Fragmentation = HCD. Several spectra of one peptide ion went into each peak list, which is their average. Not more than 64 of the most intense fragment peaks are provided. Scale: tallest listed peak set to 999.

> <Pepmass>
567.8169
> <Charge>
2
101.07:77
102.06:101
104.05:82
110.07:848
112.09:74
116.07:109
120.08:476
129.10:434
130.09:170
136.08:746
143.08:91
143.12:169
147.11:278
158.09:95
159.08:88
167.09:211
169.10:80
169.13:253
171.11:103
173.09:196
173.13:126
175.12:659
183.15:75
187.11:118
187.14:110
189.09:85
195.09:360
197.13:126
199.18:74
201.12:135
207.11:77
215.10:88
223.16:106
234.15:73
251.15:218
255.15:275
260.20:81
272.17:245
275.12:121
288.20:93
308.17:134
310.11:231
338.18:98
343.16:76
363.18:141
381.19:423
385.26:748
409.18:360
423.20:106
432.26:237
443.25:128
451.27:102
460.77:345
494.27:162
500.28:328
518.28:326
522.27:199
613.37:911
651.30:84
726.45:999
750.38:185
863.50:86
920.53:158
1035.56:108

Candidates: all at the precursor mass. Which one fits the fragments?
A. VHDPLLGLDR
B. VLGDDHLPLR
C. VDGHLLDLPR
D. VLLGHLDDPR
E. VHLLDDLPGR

C. Matching b and y ions: 4 for A, 6 for B, 15 for C, 4 for D and 3 for E.

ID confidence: confident, 99%
Labelled peaks:
- y1, 175.12
- y2, 272.17
- y3, 385.26
- y4, 500.28
- y5, 613.37
- y6, 726.45
- y7^2+, 432.26
- y8, 920.53
- y8^2+, 460.77
- y9, 1035.56
- y9^2+, 518.28
- b2, 215.10
- b4, 409.18
- b5, 522.27
- b7, 750.38
- y1-17, 158.09
- y2-17, 255.15
- a2, 187.11
- a4, 381.19
- a5, 494.27
- int GH-28, 167.09
- int GH, 195.09
- int HL-28, 223.16
- int HL, 251.15
- int GHL, 308.17
- int DGH, 310.11
- int DGHL, 423.20
- immonium H, 110.07
- immonium R-17, 112.09